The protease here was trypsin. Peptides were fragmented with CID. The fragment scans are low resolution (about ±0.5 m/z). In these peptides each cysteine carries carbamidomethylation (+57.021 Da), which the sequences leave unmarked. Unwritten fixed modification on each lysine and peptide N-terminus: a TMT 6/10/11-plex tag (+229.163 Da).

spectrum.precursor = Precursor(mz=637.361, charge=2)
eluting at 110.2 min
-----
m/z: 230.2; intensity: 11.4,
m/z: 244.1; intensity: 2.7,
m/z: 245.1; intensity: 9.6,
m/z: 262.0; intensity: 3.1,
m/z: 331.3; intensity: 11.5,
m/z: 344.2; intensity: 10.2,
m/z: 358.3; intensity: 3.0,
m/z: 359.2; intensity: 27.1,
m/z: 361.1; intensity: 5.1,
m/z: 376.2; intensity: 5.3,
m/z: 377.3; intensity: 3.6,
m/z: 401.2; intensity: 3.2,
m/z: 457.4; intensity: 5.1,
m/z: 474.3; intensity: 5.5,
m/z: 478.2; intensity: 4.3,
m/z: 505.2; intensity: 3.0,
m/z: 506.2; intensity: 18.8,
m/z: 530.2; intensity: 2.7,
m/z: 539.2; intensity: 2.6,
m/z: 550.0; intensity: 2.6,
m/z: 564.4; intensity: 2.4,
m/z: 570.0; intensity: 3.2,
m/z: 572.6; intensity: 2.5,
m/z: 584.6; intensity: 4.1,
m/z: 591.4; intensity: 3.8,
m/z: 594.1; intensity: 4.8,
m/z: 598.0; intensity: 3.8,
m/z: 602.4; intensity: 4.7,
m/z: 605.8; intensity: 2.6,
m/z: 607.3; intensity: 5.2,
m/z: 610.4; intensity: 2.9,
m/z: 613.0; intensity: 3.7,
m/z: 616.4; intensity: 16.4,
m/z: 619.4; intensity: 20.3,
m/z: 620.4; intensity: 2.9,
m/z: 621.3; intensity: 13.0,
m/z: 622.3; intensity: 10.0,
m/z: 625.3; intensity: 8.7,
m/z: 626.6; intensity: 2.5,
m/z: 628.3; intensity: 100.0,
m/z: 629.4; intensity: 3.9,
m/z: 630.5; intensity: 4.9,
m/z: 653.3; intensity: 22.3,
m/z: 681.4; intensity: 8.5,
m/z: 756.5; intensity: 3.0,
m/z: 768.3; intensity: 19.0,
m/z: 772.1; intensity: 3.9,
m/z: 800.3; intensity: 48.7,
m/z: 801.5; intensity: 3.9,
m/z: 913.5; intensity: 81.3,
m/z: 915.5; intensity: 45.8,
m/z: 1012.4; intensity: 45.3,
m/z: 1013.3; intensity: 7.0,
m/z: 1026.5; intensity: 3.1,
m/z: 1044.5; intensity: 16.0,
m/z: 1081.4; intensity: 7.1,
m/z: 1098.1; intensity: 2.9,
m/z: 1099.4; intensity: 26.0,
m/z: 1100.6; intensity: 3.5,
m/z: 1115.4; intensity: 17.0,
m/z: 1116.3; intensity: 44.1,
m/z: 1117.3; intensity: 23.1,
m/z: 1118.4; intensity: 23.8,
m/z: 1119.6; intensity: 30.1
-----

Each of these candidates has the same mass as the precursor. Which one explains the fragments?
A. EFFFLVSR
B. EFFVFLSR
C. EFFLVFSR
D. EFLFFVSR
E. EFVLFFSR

Selected: A, EFFFLVSR. Ion types: b and y; matched: 13 for A, 9 for B, 9 for C, 10 for D and 8 for E.

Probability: 99%
Labelled peaks:
mz,ion
244.1,y2-H2O
245.1,y2-NH3
262.0,y2
331.3,a1
344.2,y3-NH3
359.2,b1
361.1,y3
474.3,y4
478.2,a2
506.2,b2
621.3,y5
625.3,a3
628.3,prec-H2O^2
653.3,b3
768.3,y6
800.3,b4
913.5,b5
915.5,y7
1012.4,b6
1013.3,b6 iso1
1099.4,b7